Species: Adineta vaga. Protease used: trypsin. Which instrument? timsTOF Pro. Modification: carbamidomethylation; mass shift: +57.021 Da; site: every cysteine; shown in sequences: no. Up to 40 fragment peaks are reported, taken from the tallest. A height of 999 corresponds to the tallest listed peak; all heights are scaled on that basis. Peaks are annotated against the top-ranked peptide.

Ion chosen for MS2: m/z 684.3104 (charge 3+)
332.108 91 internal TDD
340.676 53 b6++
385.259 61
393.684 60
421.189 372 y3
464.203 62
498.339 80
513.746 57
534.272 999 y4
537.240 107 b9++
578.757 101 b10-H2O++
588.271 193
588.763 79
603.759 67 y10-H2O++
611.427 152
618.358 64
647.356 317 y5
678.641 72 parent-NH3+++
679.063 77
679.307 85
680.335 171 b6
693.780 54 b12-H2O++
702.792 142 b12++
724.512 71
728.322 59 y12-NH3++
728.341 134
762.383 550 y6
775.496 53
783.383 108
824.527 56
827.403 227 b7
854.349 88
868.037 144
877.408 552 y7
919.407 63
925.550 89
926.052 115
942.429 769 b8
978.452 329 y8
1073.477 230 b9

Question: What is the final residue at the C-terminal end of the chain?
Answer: Arginine (R).

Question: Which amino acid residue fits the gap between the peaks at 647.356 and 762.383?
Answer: For a gap of 115.027, the match is aspartate (D), with residue mass 115.027.

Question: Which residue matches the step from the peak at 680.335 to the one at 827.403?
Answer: The gap is 147.068, which matches phenylalanine (F), residue mass 147.068.

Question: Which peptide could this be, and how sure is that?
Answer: DVLHNTFDMTDDILMDR (confidence 0.99)

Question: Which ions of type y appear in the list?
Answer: y3, y4, y5, y6, y7 and y8.